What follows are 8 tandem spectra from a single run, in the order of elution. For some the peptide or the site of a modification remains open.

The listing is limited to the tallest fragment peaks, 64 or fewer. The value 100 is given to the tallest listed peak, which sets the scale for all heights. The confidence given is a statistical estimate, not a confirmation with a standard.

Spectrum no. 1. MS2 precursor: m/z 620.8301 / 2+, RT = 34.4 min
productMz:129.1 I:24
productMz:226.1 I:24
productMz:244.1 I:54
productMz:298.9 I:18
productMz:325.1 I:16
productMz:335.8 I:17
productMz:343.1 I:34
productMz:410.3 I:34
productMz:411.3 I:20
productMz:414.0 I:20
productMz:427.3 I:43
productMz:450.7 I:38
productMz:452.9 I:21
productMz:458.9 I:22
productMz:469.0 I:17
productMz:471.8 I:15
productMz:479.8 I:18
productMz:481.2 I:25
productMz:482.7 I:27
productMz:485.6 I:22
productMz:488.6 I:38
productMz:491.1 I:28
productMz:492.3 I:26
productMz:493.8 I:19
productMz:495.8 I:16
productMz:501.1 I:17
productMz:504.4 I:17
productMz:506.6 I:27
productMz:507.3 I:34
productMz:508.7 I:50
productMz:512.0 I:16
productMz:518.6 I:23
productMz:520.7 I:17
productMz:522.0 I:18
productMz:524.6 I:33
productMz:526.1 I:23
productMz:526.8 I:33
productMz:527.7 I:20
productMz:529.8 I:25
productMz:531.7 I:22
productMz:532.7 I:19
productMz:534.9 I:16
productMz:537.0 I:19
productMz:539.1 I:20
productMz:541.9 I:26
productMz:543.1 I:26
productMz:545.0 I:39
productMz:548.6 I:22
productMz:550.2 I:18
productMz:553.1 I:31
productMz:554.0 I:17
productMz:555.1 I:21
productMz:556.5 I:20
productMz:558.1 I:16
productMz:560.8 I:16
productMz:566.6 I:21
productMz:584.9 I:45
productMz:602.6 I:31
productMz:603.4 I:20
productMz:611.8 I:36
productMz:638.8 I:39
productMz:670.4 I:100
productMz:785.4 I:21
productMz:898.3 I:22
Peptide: QDVLDPNSKPK - 0.98
Error: -0.2 ppm | Explained intensity: 20%
Peak labels:
- y1-H2O, 129.1
- b2-H2O or y2-H2O, 226.1
- b2 or y2, 244.1
- b3-H2O, 325.1
- y6++, 335.8
- b3, 343.1
- precursor-H2O++, 611.8
- y6, 670.4
- y7, 785.4

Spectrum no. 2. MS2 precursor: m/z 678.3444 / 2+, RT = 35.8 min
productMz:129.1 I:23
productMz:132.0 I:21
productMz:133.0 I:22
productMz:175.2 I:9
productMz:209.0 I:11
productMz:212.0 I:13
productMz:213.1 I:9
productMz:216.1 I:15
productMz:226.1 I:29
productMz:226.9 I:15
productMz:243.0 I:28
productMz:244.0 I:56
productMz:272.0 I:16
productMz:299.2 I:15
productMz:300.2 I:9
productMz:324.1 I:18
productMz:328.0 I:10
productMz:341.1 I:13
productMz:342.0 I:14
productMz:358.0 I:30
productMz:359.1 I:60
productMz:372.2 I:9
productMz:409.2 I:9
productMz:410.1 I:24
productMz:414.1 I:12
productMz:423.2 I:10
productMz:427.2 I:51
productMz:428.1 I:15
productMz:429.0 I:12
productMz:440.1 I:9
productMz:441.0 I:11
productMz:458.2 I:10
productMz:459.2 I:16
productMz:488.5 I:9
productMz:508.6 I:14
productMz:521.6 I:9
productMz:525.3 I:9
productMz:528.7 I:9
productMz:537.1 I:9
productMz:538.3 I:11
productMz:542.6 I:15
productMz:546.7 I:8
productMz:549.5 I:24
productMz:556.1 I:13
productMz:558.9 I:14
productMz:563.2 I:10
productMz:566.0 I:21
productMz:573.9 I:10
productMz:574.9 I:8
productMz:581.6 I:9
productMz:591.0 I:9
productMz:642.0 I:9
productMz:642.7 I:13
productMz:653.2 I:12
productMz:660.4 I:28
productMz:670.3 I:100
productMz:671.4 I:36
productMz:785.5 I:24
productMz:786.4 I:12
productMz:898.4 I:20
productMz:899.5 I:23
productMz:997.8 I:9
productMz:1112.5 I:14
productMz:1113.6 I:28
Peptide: N[+0.9840]QDVLDPNSKPK - 0.40; or NQ[+0.9840]DVLDPNSKPK - 0.25; or NQDVLDPN[+0.9840]SKPK - 0.05
Positional isomers that this scan does not fully resolve.
Peak labels (best match):
- y1-H2O, 129.1
- a2, 216.1
- y2-H2O or b2-H2O, 226.1
- b2 or y2, 244.0
- b3-H2O, 341.1
- b3-NH3, 342.0
- b3, 359.1
- y3, 372.2
- b4-H2O, 440.1
- b4, 458.2
- y4, 459.2
- y6, 670.3
- y6 13C, 671.4
- y8, 898.4
- y10, 1112.5

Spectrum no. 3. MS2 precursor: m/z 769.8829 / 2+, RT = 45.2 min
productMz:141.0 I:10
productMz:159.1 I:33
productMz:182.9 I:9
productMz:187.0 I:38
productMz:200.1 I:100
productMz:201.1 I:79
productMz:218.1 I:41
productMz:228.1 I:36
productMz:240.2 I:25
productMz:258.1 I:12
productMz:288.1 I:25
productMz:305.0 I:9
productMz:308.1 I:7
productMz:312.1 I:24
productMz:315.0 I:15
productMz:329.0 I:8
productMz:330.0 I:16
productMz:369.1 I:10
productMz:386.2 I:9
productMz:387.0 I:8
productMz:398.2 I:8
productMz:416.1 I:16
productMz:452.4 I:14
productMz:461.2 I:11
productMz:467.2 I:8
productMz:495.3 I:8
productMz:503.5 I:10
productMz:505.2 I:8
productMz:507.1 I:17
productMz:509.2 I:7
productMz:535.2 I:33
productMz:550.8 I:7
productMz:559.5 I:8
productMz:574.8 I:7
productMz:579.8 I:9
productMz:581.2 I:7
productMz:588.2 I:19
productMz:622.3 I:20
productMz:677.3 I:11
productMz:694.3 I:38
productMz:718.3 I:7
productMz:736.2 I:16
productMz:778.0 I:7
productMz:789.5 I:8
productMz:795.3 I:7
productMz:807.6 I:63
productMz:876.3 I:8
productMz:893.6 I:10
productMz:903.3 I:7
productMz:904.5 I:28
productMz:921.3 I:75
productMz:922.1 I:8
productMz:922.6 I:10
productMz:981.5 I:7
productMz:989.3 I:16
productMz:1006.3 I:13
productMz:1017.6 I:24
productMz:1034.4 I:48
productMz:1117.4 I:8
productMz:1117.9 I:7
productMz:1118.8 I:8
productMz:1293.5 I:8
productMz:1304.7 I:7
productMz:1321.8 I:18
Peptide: LNIGHSNANITGEQA - 0.99
Error: +1.8 ppm | Explained intensity: 42%
Peak labels:
- a2, 200.1
- y2, 218.1
- b2, 228.1
- y3-NH3, 330.0
- y4-H2O, 386.2
- b4, 398.2
- b9++, 461.2
- y5, 505.2
- b5, 535.2
- b6, 622.3
- b7-H2O, 718.3
- b7, 736.2
- b9-H2O, 903.3
- b9-NH3, 904.5
- b9, 921.3
- b10-NH3, 1017.6
- b10, 1034.4
- y13-H2O, 1293.5
- b13-NH3, 1304.7

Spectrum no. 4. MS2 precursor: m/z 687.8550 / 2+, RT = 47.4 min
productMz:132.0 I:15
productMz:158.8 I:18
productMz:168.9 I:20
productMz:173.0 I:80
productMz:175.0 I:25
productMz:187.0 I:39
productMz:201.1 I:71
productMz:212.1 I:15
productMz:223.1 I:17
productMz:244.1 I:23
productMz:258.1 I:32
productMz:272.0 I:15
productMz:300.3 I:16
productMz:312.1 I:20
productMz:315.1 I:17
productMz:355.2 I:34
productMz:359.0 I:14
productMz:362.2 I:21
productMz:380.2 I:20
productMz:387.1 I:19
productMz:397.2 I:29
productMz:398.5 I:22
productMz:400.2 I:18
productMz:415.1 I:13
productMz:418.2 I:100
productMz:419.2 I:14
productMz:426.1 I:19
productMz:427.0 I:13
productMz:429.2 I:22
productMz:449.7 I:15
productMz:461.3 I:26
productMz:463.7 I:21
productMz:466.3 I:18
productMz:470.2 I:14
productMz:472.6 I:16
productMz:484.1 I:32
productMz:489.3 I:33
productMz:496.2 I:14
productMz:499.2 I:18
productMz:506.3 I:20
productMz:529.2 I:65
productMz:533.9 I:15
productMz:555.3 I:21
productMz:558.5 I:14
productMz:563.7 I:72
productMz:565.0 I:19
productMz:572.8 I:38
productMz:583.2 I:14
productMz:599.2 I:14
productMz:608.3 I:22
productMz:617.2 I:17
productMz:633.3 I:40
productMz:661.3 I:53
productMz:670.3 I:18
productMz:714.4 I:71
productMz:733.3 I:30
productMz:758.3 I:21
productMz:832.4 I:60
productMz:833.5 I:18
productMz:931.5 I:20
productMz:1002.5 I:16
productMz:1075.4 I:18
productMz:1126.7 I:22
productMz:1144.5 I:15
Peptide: SLVSHHPPSDSVL - 0.99
Error: +1.1 ppm | Explained intensity: 33%
Peak labels:
- y1, 132.0
- a2, 173.0
- b2, 201.1
- a3, 272.0
- b3, 300.3
- b4, 387.1
- y4-H2O, 415.1
- a5, 496.2
- b5-H2O, 506.3
- b10++ or y10-H2O++, 529.2
- b11++, 572.8
- y6-H2O, 599.2
- y6, 617.2
- b6, 661.3
- y7, 714.4
- b7, 758.3
- y10, 1075.4
- b11, 1144.5

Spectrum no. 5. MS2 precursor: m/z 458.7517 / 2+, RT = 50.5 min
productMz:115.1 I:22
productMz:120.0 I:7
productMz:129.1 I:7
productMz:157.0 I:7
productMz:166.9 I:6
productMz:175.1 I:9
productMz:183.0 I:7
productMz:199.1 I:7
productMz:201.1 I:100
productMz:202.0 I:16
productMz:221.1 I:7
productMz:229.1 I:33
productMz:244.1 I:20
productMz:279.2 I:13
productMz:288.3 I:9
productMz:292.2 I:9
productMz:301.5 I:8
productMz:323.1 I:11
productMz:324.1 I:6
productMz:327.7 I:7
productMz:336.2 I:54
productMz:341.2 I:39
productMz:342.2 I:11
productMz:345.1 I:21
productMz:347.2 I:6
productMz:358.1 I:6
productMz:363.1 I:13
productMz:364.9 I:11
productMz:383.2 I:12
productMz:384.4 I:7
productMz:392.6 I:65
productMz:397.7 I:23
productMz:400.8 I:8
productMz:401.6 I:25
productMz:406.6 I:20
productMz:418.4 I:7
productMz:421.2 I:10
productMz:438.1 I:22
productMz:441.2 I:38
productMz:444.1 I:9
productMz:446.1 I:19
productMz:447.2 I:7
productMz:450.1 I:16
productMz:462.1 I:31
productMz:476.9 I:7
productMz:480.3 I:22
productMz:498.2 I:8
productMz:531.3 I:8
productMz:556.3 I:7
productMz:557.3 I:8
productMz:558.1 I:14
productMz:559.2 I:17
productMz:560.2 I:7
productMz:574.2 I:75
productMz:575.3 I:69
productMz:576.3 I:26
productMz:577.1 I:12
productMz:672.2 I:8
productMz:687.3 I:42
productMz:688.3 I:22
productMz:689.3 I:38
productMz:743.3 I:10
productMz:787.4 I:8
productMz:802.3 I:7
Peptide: DLIVDQGR with an M+1 precursor - 0.65; or NNLTIWR - 0.20
More than one sequence is compatible with the scan.
Peak labels (best match):
- y1-H2O, 157.0
- y1, 175.1
- a2, 201.1
- b2, 229.1
- y7++, 400.8
- b4, 441.2
- y5-NH3, 557.3
- y5, 574.2
- y6, 687.3
- y6 13C, 688.3

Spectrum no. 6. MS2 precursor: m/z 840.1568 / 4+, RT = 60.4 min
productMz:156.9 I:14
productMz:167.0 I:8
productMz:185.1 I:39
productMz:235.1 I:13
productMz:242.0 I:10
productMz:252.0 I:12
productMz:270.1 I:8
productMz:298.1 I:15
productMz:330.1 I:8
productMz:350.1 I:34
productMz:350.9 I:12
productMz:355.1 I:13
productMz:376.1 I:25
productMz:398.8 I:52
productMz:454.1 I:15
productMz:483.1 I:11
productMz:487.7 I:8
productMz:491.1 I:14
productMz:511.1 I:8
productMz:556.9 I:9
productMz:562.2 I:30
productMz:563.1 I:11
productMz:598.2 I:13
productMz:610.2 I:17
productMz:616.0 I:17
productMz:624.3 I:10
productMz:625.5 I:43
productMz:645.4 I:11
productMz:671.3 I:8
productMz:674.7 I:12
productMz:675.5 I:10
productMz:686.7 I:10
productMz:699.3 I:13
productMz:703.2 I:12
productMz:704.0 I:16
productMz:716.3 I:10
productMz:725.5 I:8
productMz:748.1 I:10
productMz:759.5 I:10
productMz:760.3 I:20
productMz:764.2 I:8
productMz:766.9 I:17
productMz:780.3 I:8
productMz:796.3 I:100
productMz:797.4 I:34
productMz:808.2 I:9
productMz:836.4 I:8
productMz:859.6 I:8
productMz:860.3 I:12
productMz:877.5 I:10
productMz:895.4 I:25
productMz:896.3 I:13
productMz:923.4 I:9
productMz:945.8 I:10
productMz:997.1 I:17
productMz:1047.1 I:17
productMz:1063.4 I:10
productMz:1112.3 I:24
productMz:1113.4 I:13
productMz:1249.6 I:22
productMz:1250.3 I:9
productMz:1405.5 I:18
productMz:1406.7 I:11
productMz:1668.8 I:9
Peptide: SPLPSYYSPATTTTTASLIGVHGSGDPHADNSR - 0.99
Error: +2.1 ppm | Explained intensity: 59%
Peak labels:
- b2-H2O, 167.0
- b2, 185.1
- a3, 270.1
- b3, 298.1
- y6++, 350.1
- y3, 376.1
- y7++, 398.8
- y4, 491.1
- y11++, 556.9
- y5, 562.2
- y5 13C, 563.1
- y12++, 625.5
- y6, 699.3
- y14++, 703.2
- y7, 796.3
- y7 13C, 797.4
- b7, 808.2
- y17++, 860.3
- b8 or y18++, 895.4
- y19++, 945.8
- y21++, 1047.1
- b10, 1063.4
- y11, 1112.3
- y11 13C, 1113.4
- y12, 1249.6
- y14, 1405.5
- y14 13C, 1406.7

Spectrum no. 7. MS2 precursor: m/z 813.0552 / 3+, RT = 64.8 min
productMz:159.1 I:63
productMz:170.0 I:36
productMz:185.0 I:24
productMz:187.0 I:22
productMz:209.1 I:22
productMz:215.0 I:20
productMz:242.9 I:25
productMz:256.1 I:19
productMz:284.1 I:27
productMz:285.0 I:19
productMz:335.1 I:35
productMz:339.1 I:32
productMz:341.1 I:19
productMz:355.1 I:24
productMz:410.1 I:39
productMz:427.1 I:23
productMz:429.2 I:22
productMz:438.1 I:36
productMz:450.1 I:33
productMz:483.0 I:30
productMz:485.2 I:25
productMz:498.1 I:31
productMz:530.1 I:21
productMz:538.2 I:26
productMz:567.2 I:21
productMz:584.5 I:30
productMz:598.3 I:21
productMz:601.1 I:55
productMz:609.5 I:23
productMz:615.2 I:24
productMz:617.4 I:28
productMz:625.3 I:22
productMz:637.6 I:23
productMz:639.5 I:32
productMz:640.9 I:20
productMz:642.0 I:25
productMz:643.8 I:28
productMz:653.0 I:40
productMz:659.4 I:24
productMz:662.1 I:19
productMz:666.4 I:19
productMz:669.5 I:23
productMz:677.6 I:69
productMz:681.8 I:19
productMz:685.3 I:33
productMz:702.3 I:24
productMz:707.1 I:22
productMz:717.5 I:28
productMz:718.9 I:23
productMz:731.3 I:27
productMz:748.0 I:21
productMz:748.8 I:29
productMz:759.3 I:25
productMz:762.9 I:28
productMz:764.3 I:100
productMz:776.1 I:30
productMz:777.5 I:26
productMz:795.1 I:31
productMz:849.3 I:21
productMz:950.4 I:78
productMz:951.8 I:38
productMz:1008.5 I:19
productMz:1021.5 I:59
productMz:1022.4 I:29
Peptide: NKGETAM[+15.9949]TINGPWAWSNIDTSK - 0.99
Error: +2.4 ppm | Explained intensity: 37% | Protein: Maltose/maltodextrin-binding periplasmic protein (malE, P0AEX9)
Peak labels:
- W immonium, 159.1
- a2 or b4++, 215.0
- b2, 242.9
- y3, 335.1
- y6++, 339.1
- b4, 429.2
- y4, 450.1
- b5, 530.1
- b11++, 567.2
- b6, 601.1
- y11++, 653.0
- b7-NH3, 731.3
- y7, 764.3
- y14++, 795.1
- b8, 849.3
- y8, 950.4
- y9, 1021.5
- y9 13C, 1022.4

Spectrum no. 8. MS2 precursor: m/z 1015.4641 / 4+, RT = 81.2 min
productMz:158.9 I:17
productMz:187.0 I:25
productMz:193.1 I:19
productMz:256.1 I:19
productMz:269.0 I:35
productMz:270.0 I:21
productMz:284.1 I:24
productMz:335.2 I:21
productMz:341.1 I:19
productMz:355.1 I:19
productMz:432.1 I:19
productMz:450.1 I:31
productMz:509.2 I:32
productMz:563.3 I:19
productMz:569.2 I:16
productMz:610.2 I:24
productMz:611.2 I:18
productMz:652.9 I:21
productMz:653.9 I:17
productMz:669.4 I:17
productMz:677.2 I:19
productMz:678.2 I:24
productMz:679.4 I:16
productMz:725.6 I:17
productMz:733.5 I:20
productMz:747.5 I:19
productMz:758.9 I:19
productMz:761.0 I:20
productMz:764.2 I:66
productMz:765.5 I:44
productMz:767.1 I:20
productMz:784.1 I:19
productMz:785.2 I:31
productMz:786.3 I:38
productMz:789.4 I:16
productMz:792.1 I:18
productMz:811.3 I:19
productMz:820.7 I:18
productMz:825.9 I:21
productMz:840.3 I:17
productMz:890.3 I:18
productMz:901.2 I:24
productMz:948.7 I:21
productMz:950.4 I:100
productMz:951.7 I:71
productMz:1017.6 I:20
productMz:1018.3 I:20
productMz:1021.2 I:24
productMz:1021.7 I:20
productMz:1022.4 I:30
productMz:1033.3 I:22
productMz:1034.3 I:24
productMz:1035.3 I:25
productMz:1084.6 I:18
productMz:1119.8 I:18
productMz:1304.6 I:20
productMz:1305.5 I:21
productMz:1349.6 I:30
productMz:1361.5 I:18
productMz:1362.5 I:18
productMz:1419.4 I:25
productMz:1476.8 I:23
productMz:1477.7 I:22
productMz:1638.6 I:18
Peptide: HMNADTDYSIAEAAFNKGETAMTIN[+0.9840]GPWAWSNIDTSK - 0.70; or HMNADTDYSIAEAAFN[+0.9840]KGETAMTINGPWAWSNIDTSK - 0.10; or HMNADTDYSIAEAAFNKGETAMTINGPWAWSNIDTSK with an M+1 precursor - 0.10
Protein: Maltose/maltodextrin-binding periplasmic protein (malE, P0AEX9)
Peak labels (best match):
- b2, 269.0
- y3, 335.2
- a3, 355.1
- y4-H2O, 432.1
- y4, 450.1
- b9-H2O++, 509.2
- y5, 563.3
- b5, 569.2
- b11++, 610.2
- y11++, 652.9
- y6, 677.2
- y7, 764.2
- b7, 785.2
- y8, 950.4
- b9-NH3, 1018.3
- b19++, 1033.3
- b9, 1035.3
- b21++, 1119.8
- y11, 1304.6
- b25++, 1349.6
- y12, 1361.5
- y12 13C, 1362.5
- b13, 1419.4

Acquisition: Source organism: Arabidopsis thaliana. Cleaved with trypsin. Instrument: Orbitrap Fusion (fragmentation by HCD). The fragment scans are low resolution (about ±0.5 m/z).